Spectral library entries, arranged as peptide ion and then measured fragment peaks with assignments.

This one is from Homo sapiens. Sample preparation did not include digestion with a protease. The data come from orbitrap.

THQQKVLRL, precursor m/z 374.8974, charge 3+
84.043  29 (imm. Q-NH3)
84.081  50 (imm. K-NH3)
86.097  100 (imm. L/I)
88.040  7
91.058  12
93.055  4
102.055  10
110.072  48 (imm. H)
120.081  47
129.066  3
129.103  98
136.076  42
138.066  4
147.113  3
165.055  3
166.087  21
167.093  5
175.119  4
182.082  3
183.114  14
193.109  3
195.088  14
195.112  3
200.141  4
201.124  15
218.526  7
221.102  3 (b2-H2O)
222.086  3
239.114  29 (b2)
240.135  12
253.095  4
258.099  8
258.145  4
263.997  3
266.125  4
275.126  24
287.008  12
288.203  17 (y2)
302.857  6
304.369  5
312.164  5 (b5^2)
329.186  12
330.171  28
331.114  9
351.165  3
356.184  18
357.068  39
357.181  69
359.067  20
365.869  3
367.174  9 (b3)
384.201  3
387.273  10
401.288  49 (y3)
434.275  4 (y7-NH3^2)
439.233  4
495.234  4 (b4)
500.357  60 (y4)
510.260  4
511.320  3 (y8^2)
538.271  4
577.002  5
616.328  3
628.451  7 (y5)
Match confidence: confident

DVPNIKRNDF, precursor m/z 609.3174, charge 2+
84.045  5
84.082  8 (imm. K-NH3)
86.097  56 (imm. L/I)
102.056  8
110.072  4
120.081  14 (imm. F)
129.103  33
136.076  10
145.431  2
165.055  2
166.087  8 (y1)
169.098  3
182.082  8
183.113  16
185.166  2
187.108  47 (a2)
201.124  67
211.108  8
215.103  7 (b2)
215.140  11
220.062  2
227.103  3
229.118  30
243.134  16
265.154  3
296.197  3
324.193  4
342.203  3
375.188  10
419.731  3
420.233  3
423.198  19
491.254  4
495.294  3
520.219  2
546.295  3
546.670  2
551.259  4 (y4)
551.806  3 (y9^2)
582.365  3
600.334  2
619.343  3
649.374  7 (b6-H2O)
657.329  2
679.350  14 (y5)
711.399  4
728.368  2
742.401  2
746.378  4
747.445  3
792.440  13 (y6)
824.484  4
838.457  3
856.466  7
875.416  4
876.478  2
889.465  3 (y7-NH3)
906.479  18 (y7)
986.502  3 (y8-NH3)
988.501  4
989.558  3
1003.532  100 (y8)
1018.812  2
1217.639  5
Match confidence: confident

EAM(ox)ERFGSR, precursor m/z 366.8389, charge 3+
84.045  13 (imm. E-H2O)
84.082  2
86.097  5
93.037  1
102.055  4 (a1)
107.071  2
110.072  9
112.088  3 (imm. R-NH3)
117.055  3
120.081  13 (imm. F)
122.082  1
129.103  3
136.075  3
148.061  3
155.082  18
158.093  2 (y1-NH3)
163.133  2
173.092  2 (a2)
174.990  1
175.119  3 (y1)
187.023  11
191.118  7
204.049  100
205.001  3
219.096  1
219.117  4
220.116  1
225.100  3
229.166  1
251.007  7
266.115  1
278.813  2
285.011  2
319.173  8 (y3)
330.113  4 (b3-H2O)
333.501  2
337.100  2
365.148  5
381.191  2
408.709  1
453.234  2
466.240  10 (y4)
551.260  4
615.257  1 (b5-H2O)
622.341  7 (y5)
733.370  15 (y6-H2O)
751.385  14 (y6)
817.404  4
834.422  6 (y7-CH4SO)
898.423  7 (y7)
1016.491  5
Match confidence: confident

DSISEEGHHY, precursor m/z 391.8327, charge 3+
84.043  4 (imm. E-H2O)
84.081  5
86.097  100 (imm. L/I)
88.040  25 (a1)
89.060  3
102.055  12 (imm. E)
110.072  21 (imm. H)
115.051  8
120.081  9
126.055  4
130.050  23
136.076  22 (imm. Y)
139.051  3
149.024  38
154.050  7
155.118  3
156.077  11
157.061  7
165.055  4
167.034  7
171.077  8
173.129  43 (int SI-CO)
175.072  42 (a2)
182.082  7 (y1)
183.113  12 (int SI-H2O)
184.072  5
185.056  4 (b2-H2O)
189.087  30 (int SE-CO)
201.124  11 (int SI)
203.067  12 (b2)
211.977  5
217.083  23 (int SE)
251.128  3
251.972  5
253.119  3
253.952  5
257.197  11
270.144  6
275.125  4 (int HH)
277.096  11
298.141  4 (b3-H2O)
301.130  3 (y2-H2O)
312.630  4 (y5-H2O^2)
314.136  5
319.141  30 (y2)
324.131  3 (int EGH)
332.147  3 (int GHH)
429.674  10 (y7^2)
456.201  5 (y3)
461.190  6 (int EGHH)
478.183  6
512.211  4
513.220  15 (y4)
540.207  7
590.231  4
624.254  14 (y5-H2O)
642.264  27 (y5)
649.270  5
677.259  7
753.298  14 (y6-H2O)
771.304  9 (y6)
840.316  5
858.338  31 (y7)
1173.474  12
Match confidence: confident

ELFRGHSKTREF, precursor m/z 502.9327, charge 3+
110.069  17 (imm. H)
120.081  30 (imm. F)
129.066  3
129.103  34
136.075  3
149.045  7
167.056  36
167.092  3
170.118  3
197.128  18
201.124  7
215.139  45 (a2)
216.137  4
219.280  7
225.123  3 (b2-H2O)
239.095  11
243.134  3 (b2)
277.119  2 (y2-H2O)
281.051  6
299.062  100
331.166  7
344.977  20
356.698  14
359.029  16
361.690  3 (b6-H2O^2)
370.694  4 (b6^2)
384.206  9 (y6^2)
405.207  6 (b7-H2O^2)
415.037  31
427.987  4
439.003  9
445.994  9
453.906  9
460.249  2
469.252  4 (b8-H2O^2)
490.922  10
528.293  4 (b4-H2O)
534.271  3 (y4-H2O)
550.786  4 (y9-NH3^2)
552.278  51 (y4)
559.294  4 (y9^2)
585.308  9 (b5-H2O)
603.320  3 (b5)
615.830  2
620.333  4
662.836  3 (b11-NH3^2)
680.372  36 (y5)
694.373  50
712.378  5
722.372  16 (b6-H2O)
740.385  21 (b6)
749.391  8 (y6-H2O)
750.384  3 (y6-NH3)
767.407  38 (y6)
768.399  10
1004.533  5
1247.633  16 (y10-NH3)
1264.656  65 (y10)
1323.686  12 (b11-H2O)
1332.037  3
1341.706  18 (b11)
1377.736  16 (y11)
1488.771  50
1506.785  71 (parent)
Match confidence: confident

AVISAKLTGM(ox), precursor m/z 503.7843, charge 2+
70.065  8
72.082  30 (imm. V)
74.061  2 (imm. T)
84.045  3
84.082  6 (imm. K-NH3)
84.172  1
86.097  100 (imm. L/I)
91.058  1
101.072  2
102.055  2 (y1-CH4SO)
110.072  2
115.086  1
120.081  9
129.103  22
136.076  11
143.083  1
143.118  79 (a2)
159.077  4 (y2-CH4SO)
165.055  1
171.113  49 (b2)
173.129  9 (int IS-CO)
182.082  3
183.114  4 (int IS-H2O)
185.165  3 (int VI-CO)
187.108  8
197.129  1
200.140  4 (int AK)
201.124  14 (int IS)
213.160  1 (int VI)
218.311  4
223.076  8 (y2)
239.176  2
254.151  2
284.196  4 (b3)
287.171  4 (int SAK)
299.062  16
324.123  4 (y3)
331.099  10
333.104  10
335.104  1
344.978  3
359.031  2
371.229  3 (b4)
382.246  5
400.256  17 (int ISAK)
415.037  3
437.205  5 (y4)
483.291  1
495.333  3
501.305  9 (y5-CH4SO)
513.341  9
558.331  2
565.303  11 (y5)
572.341  3 (y6-CH4SO)
614.386  5
636.339  21 (y6)
659.373  8 (y7-CH4SO)
671.410  2
705.358  6 (y7-H2O)
723.372  61 (y7)
772.457  6 (y8-CH4SO)
818.453  1 (y8-H2O)
831.071  4
836.453  29 (y8)
Match confidence: fairly confident
Alternative assignments: IGISAKAM(ox)SI (doubtful)